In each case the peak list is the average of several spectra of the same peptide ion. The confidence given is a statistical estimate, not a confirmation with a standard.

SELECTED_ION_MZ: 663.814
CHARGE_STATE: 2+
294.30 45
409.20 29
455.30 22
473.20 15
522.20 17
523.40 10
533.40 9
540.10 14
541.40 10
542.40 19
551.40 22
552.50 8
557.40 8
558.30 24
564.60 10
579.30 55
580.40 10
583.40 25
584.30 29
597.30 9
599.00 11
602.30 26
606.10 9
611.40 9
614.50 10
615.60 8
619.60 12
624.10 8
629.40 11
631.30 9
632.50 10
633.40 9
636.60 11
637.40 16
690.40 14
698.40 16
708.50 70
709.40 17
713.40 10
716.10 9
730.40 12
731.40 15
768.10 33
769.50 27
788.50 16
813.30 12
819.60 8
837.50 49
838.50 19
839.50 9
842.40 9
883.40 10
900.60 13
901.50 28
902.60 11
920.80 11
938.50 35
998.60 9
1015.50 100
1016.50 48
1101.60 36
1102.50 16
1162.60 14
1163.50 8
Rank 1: QPYTEEGIDFK, 99%
Chemical formula: C60H87N13O21
Explained intensity: 58%
Source protein: Probable actin-related protein 8 (SPAC664.02c, Q9US07)
Location: 7-17
Taxon: Schizosaccharomyces pombe
Residues the ladder does not order: Q1-P2, F10-K11
Annotated peaks:
  1015.50 b9-18
  708.50 y6
  579.30 y5
  837.50 y7
  1016.50 b9-18+i
  294.30 y2
  1101.60 y9
  938.50 y8
  409.20 y3
  901.50 b8-17
  602.30 b5-17
  551.40 y9^2
  838.50 y7+i
  709.40 y6+i
  522.20 y4
  1102.50 y9+i
  731.40 b6-17
  473.20 b4-17
  1162.60 b10-18
  690.40 y6-18
  730.40 b6-18
  902.60 b8-17+i
  580.40 y5+i
  1163.50 b10-18+i
  819.60 y7-18

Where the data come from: Organism of origin: Schizosaccharomyces pombe. Note that fragmentation was by CID. Fragment tolerance: 0.5 m/z.